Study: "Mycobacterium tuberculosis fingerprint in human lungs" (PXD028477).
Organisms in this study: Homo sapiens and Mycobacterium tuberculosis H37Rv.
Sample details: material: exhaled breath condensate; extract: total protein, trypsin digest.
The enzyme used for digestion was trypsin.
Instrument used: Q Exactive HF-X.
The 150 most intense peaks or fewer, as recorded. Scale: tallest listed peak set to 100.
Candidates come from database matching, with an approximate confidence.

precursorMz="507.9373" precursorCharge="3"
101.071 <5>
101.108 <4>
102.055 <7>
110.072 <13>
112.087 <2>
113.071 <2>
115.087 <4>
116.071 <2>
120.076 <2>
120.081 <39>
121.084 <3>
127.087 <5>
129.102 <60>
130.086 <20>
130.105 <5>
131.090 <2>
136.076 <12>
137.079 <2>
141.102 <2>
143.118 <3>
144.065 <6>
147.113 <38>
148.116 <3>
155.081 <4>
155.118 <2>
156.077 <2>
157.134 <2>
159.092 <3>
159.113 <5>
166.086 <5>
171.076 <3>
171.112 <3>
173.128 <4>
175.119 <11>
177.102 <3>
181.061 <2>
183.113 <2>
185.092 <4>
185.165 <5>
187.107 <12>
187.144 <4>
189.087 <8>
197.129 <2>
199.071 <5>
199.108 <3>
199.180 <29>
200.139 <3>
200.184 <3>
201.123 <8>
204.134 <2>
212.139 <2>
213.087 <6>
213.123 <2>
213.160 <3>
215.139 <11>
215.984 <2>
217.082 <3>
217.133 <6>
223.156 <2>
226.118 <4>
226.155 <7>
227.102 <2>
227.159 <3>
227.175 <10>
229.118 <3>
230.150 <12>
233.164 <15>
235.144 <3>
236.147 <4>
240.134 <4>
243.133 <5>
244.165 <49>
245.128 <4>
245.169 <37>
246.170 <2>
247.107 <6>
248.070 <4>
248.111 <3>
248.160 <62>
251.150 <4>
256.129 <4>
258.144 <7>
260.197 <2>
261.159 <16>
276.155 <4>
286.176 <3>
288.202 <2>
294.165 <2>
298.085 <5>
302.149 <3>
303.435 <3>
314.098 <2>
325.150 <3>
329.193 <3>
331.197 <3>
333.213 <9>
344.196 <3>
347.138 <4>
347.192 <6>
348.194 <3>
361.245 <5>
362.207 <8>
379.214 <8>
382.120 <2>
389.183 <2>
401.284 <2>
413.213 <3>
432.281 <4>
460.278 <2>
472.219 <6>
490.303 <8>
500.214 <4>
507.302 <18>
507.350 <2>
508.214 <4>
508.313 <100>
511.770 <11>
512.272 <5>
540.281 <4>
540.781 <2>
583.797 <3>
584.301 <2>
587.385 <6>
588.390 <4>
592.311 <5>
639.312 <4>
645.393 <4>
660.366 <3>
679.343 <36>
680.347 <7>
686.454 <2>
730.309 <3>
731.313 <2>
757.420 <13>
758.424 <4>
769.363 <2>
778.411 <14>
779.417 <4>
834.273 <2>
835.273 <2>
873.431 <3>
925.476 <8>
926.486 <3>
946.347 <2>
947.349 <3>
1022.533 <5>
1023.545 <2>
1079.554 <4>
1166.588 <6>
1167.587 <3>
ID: ILESGPFVSC(+57.02)VK(+58.01)K (confidence 0.75)
Neutral mass: 1520.790 Da
Peak annotations: y1 (147.11), y2 (333.21), y3 (432.28), y4 (592.31), y5 (679.34), y6 (778.41), y7 (925.48), y8 (1022.53), y8^2 (511.77), y9 (1079.55), y9^2 (540.28), y10 (1166.59), y10^2 (583.80), b2 (227.18), y1-H2O (129.10), y1-NH3 (130.09), y11-H2O^2 (639.31), a2 (199.18), int(GPF) (302.15), int(PFV) (344.20), int(VSC(+57.02)) (347.14), int(SGPF) (389.18), imm(K) (101.11), imm(E) (102.06), imm(F) (120.08), imm(F) 13C (121.08), y1-H2O 13C (130.11), y1-NH3 13C (131.09), y1 13C (148.12), a2 13C (200.18), y8^2 13C (512.27), y9^2 13C (540.78), y10^2 13C (584.30), y5 13C (680.35), y6 13C (779.42), y7 13C (926.49), y8 13C (1023.55), y10 13C (1167.59)